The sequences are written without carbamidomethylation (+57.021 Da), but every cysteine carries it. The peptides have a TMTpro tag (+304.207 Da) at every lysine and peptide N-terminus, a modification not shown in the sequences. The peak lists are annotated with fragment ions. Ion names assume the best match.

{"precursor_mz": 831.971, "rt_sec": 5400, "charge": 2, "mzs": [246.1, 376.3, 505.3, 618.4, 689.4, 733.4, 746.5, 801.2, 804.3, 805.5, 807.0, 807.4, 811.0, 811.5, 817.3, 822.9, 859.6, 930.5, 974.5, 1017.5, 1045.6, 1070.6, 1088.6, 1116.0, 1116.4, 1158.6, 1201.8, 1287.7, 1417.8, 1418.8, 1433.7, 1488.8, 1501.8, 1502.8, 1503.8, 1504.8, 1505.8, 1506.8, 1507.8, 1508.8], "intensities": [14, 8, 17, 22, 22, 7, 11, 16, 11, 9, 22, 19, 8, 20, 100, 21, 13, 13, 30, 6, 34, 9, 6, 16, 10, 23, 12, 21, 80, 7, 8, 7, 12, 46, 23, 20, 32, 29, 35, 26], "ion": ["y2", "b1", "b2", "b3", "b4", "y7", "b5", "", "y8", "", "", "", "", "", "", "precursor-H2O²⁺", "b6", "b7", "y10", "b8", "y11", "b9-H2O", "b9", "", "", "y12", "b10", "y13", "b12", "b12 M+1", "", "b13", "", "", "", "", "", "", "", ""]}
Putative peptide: AELAGLASALTDAR - 0.99
PTMs: only the fixed ones
Theoretical neutral mass: 1661.9273 Da
Share of listed intensity explained: 47%
Bonds covered: 12 of 13
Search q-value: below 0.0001
Protein's organism: Streptomyces formicae
Order not shown by the fragments: T11-D12

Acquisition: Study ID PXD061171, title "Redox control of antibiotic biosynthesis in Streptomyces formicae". Biological source: Streptomyces formicae. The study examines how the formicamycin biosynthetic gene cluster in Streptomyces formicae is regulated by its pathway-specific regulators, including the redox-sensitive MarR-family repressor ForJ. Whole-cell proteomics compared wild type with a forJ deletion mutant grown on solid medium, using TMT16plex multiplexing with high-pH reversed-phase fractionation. Conditions of this sample: material: whole-cell biomass; medium: SFM agar; time: 5 days growth. The proteins were cleaved with trypsin. The measurements used Orbitrap Eclipse as the mass spectrometer and CID for fragmentation. Fragments were measured at unit resolution, so match them within 0.5 m/z.